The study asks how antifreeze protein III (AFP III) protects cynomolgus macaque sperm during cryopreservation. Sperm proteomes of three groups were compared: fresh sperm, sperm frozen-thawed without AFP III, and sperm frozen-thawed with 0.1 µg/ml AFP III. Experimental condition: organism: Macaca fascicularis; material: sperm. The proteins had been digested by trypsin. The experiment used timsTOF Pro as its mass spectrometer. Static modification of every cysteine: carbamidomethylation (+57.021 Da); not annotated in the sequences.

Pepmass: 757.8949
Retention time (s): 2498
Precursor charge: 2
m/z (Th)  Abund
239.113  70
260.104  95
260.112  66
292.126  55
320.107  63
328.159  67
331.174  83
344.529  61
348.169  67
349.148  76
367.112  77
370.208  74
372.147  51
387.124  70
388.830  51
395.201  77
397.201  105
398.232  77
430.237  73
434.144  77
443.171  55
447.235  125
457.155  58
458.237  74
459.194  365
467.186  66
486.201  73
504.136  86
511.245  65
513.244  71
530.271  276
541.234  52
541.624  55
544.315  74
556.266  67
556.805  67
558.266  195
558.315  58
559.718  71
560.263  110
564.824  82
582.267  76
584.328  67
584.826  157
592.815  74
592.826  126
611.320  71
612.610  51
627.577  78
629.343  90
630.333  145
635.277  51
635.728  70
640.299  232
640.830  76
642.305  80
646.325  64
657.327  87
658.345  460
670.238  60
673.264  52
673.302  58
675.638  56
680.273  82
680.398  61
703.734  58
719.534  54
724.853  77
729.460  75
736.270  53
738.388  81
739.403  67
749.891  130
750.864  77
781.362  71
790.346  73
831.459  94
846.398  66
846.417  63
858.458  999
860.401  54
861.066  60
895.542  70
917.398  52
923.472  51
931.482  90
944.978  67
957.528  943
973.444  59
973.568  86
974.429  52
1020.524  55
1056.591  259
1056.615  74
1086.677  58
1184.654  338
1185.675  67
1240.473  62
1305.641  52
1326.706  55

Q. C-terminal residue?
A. That is arginine (R).

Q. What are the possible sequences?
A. MGAAQVVVTDLSAPR, firm

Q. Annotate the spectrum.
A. {"y4": 430.237, "y6": 658.345, "y8": 858.458, "y9": 957.528, "y10": 1056.591, "y11": 1184.654, "y11++": 592.826, "b3": 260.104, "b5": 459.194, "b6": 558.266, "b7": 657.327, "b6-NH3": 541.234, "b8-H2O": 738.388, "a6": 530.271, "internal-GAAQ": 328.159, "internal-AAQV": 370.208}